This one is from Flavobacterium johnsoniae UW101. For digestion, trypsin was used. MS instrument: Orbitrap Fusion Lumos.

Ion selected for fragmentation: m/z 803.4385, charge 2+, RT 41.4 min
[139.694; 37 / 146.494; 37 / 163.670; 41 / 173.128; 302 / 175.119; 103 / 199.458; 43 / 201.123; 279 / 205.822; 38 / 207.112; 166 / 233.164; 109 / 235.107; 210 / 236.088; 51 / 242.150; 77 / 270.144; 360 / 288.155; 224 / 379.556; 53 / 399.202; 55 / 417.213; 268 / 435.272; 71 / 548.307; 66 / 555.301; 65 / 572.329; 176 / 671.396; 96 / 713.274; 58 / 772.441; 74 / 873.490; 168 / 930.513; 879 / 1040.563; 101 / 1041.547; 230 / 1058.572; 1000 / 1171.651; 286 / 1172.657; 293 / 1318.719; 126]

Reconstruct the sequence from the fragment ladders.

The precursor is at m/z 803.4385, its charge is 2+, and its neutral mass is 1604.862 Da.

y series, C-terminal residue first, counted from water plus a proton (19.018):
y1 175.119: +156.101 = R
y3 435.272: +260.153 = a gap consistent with F + L/I
y4 572.329: +137.057 = H
y5 671.396: +99.067 = V
y6 772.441: +101.045 = T
y7 873.490: +101.049 = T
y8 930.513: +57.023 = G
y9 1058.572: +128.059 = Q
y10 1171.651: +113.079 = L/I
y11 1318.719: +147.068 = F
The last y ion falls 287.15 short of MH+, which corresponds to a gap consistent with M + R

b series | from N-terminus | start H+ (1.007):
b2 201.123: +200.116 = a gap consistent with L/I + S, or T + V
b3 288.155: +87.032 = S
b5 548.307: +260.152 = a gap consistent with F + L/I

The steps fix [200.116 Da]SFLQGTTVH[260.153 Da]R, where a mass stands for residues that they leave open. Read L as L or I.

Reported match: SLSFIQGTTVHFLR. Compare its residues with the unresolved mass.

- SL: calculated 200.116, observed 200.116
- FL: calculated 260.152, observed 260.153
Total: 1604.867 Da calculated, 1604.862 Da from the precursor.

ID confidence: secure, 99%
Assigned peaks: {"y1": 175.119, "y3": 435.272, "y4": 572.329, "y5": 671.396, "y6": 772.441, "y7": 873.490, "y8": 930.513, "y9": 1058.572, "y10": 1171.651, "y11": 1318.719, "b2": 201.123, "b3": 288.155, "b5": 548.307, "y4-17": 555.301, "y9-18": 1040.563, "y9-17": 1041.547, "b3-18": 270.144, "b4-18": 417.213, "a2": 173.128, "internal SF-28": 207.112, "internal SF": 235.107, "internal IQ": 242.150, "y10 iso1": 1172.657}